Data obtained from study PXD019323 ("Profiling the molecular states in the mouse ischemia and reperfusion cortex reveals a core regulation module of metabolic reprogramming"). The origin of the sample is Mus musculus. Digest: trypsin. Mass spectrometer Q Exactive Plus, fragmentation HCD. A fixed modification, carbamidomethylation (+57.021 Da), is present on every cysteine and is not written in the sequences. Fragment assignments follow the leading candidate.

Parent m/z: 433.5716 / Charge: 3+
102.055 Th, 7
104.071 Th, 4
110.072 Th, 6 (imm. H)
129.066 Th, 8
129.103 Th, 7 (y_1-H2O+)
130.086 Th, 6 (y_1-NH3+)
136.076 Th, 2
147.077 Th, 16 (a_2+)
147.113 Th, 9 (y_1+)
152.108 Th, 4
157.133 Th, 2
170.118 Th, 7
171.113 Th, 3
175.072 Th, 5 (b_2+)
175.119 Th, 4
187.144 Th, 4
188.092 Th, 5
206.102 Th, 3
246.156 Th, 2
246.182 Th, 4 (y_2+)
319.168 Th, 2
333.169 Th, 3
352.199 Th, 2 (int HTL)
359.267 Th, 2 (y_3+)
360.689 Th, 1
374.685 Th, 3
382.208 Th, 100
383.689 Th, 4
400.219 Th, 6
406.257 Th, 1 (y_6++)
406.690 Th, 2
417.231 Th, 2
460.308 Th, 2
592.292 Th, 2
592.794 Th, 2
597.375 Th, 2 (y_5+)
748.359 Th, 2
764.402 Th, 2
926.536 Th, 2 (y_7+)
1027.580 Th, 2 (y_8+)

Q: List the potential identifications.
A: SSPTDK(hib)HTLVK
Confidence: very likely, 90%

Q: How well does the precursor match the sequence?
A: Compared with the calculated m/z (433.5699), the error amounts to +4.0 ppm.

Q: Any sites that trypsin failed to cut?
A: Missed sites: 0.